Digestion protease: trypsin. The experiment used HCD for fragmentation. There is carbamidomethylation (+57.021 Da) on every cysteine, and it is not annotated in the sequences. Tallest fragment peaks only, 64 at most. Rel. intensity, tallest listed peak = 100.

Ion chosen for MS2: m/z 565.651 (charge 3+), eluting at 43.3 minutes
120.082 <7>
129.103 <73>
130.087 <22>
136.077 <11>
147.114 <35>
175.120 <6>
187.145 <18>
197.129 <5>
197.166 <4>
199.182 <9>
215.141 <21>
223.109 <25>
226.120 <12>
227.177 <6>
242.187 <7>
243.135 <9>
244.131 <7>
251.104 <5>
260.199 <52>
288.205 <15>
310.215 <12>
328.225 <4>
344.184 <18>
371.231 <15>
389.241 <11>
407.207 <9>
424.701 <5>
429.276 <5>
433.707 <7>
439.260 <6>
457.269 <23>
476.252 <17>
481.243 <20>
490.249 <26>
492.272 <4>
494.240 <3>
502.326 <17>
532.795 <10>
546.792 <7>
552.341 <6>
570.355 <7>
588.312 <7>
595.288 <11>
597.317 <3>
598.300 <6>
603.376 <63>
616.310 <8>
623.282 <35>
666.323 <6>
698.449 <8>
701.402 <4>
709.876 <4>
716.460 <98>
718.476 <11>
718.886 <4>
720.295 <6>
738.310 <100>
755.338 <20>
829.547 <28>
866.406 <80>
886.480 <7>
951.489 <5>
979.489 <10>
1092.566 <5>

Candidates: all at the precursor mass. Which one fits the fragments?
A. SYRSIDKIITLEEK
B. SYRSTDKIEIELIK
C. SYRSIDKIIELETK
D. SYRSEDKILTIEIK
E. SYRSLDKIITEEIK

D, sequence SYRSEDKILTIEIK.

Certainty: confident, 99%
What each peak is: 129.103 [y1-H2O] | 130.087 [y1-NH3] | 136.077 [Imm-Y] | 147.114 [y1] | 187.145 [LT-CO internal] | 197.129 [LT-H2O internal] | 199.182 [IL-CO internal] | 215.141 [LT internal] | 223.109 [a2] | 227.177 [IL internal] | 242.187 [y2-H2O] | 243.135 [IE internal] | 244.131 [DK internal] | 251.104 [b2] | 260.199 [y2] | 310.215 [ILT-H2O internal] | 328.225 [ILT internal] | 344.184 [TIE internal] | 371.231 [y3-H2O] | 389.241 [y3] | 407.207 [b3] | 424.701 [b7-H2O++] | 433.707 [b7++] | 457.269 [LTIE internal] | 481.243 [b8-H2O++] | 490.249 [b8++] | 494.240 [b4] | 502.326 [y4] | 546.792 [b9++] | 588.312 [b10-H2O++] | 595.288 [a5] | 597.317 [b10++] | 603.376 [y5] | 623.282 [b5] | 698.449 [y6-H2O] | 716.460 [y6] | 720.295 [b6-H2O] | 738.310 [b6] | 829.547 [y7] | 866.406 [b7] | 979.489 [b8] | 1092.566 [b9]